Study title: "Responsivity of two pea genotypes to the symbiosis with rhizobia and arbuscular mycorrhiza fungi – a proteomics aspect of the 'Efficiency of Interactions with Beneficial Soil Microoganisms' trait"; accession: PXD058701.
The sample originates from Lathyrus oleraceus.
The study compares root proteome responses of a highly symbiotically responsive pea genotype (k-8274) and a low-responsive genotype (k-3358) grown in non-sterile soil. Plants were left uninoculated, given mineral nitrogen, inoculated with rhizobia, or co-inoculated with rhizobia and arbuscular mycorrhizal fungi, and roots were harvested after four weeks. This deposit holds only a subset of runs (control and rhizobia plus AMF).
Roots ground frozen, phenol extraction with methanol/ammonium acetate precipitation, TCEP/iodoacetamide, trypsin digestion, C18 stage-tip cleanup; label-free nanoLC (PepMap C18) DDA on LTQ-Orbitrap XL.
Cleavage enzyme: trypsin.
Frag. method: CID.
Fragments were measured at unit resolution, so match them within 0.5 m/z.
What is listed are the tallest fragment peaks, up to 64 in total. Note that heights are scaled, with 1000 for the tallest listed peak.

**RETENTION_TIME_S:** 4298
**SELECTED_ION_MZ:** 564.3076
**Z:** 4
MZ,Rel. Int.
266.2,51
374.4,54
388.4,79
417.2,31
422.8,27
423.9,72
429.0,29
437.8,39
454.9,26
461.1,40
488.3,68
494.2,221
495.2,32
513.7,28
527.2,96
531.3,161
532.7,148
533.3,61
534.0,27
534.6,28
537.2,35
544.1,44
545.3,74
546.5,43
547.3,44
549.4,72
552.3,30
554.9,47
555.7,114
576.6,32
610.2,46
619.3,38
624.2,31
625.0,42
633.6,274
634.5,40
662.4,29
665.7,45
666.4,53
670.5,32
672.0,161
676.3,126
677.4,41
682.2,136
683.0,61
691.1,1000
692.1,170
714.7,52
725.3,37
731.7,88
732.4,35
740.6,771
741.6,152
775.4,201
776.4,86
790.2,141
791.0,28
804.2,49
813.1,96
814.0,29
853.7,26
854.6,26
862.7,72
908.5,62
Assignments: {"494.2": "y13+++", "527.2": "y14+++", "531.3": "y4", "547.3": "b5", "633.6": "y11++", "672.0": "y18+++", "676.3": "b6", "677.4": "b6 13C", "691.1": "y12++", "740.6": "y13++", "775.4": "b7", "776.4": "b7 13C", "790.2": "y14++", "813.1": "b15++"}
Suggested sequence: IKSAFEVVDNSPHSLVPMRK, firm
Modifications: none
Calculated monoisotopic mass: 2253.1940 Da
Matched intensity: 56%
Bonds covered: 8 of 19
Observed mass: 2253.201 Da
Order not fixed by the main ion series: I1-K2, S3-F5, N10-L15, P17-K20